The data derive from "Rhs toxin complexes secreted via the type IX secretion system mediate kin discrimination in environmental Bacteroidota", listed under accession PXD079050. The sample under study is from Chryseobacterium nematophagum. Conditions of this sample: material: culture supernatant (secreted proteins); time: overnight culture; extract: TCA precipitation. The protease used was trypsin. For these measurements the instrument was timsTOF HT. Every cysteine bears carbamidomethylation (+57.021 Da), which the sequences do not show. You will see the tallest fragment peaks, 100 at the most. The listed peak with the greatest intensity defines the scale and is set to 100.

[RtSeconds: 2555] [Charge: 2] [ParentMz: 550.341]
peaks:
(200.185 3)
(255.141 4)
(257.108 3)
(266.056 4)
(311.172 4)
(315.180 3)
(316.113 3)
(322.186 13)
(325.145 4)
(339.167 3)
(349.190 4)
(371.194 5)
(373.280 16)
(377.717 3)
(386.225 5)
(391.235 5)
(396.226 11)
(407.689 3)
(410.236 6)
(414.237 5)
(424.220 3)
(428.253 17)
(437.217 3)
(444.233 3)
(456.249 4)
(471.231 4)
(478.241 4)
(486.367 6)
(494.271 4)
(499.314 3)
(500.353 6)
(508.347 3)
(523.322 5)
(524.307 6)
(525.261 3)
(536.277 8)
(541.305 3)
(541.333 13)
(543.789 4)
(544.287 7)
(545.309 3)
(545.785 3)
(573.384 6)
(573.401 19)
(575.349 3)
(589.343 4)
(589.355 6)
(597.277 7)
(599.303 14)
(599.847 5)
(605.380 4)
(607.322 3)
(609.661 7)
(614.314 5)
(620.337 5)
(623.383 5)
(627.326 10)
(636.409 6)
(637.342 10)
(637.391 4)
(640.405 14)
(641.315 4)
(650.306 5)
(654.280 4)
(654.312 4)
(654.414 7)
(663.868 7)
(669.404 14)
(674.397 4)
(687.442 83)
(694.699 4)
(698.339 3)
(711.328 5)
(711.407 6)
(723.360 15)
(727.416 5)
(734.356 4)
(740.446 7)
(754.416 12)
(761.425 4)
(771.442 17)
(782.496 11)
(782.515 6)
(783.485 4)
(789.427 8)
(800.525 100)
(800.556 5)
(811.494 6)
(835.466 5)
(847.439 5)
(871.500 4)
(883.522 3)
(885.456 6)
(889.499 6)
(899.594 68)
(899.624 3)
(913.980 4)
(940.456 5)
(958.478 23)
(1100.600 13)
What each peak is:
y(3) +LIK 373.280
y(4) +I 486.367
y(5) +S 573.401
y(6) +N 687.442
y(7) +L 800.525
y(8) +V 899.594
b(6) 614.314
y(7)-H2O 782.515
y(7)-NH3 783.485
prec-H2O++ 541.333
VLNS internal 414.237
LNSI internal 428.253
EVLN internal 456.249
Proposed sequence: AEVLNSILIK (prob. 0.99)
Mods: none; Formula: C50H90N12O15; Matched intensity: 40%; Cleavages seen: 6 of 9; Source protein: LysM peptidoglycan-binding domain-containing protein (D1632_07325, A0A3M7LBL0); Protein positions: 230-239; Species: Chryseobacterium nematophagum; Measured neutral mass: 1098.667 Da; Order not shown by the fragments: A1-E2, L8-K10